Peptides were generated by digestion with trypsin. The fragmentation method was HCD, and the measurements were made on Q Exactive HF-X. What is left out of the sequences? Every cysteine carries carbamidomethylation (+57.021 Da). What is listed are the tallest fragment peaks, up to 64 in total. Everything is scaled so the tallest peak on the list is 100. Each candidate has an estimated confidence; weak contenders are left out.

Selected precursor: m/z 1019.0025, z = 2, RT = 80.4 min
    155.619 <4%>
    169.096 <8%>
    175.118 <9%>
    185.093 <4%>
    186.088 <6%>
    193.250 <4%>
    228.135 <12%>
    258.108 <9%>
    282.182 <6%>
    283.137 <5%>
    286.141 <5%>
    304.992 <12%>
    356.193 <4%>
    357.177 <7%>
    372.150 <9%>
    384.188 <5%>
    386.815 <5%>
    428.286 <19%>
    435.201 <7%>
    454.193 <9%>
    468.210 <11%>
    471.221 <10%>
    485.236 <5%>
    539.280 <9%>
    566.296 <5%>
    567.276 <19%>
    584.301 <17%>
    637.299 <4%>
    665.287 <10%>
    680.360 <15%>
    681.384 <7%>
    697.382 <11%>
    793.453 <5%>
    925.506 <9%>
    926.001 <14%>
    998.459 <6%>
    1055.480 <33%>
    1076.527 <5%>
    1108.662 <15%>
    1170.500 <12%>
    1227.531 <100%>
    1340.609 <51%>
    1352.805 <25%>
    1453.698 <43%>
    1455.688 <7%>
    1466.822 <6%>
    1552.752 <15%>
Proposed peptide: LNAGEVIIGDGGYITEMER
P(correct): 0.70
Observed mass: 2035.990 Da
Identified fragments: y11 at 1227.53; y12 at 1340.61; y13 at 1453.70; y9 at 1055.48; b6-NH3 at 567.28; b6 at 584.30; b7-NH3 at 680.36; y14 at 1552.75; y10 at 1170.50; b2 at 228.14; b7 at 697.38; b5-NH3 at 468.21; y5 at 665.29; y1 at 175.12; NAGE internal at 372.15; AGE internal at 258.11; y3 at 435.20; AGEV internal at 357.18; y8 at 998.46; NA internal at 186.09; GEV internal at 286.14; b8-NH3 at 793.45; b5 at 485.24; b6-H2O at 566.30; b4 at 356.19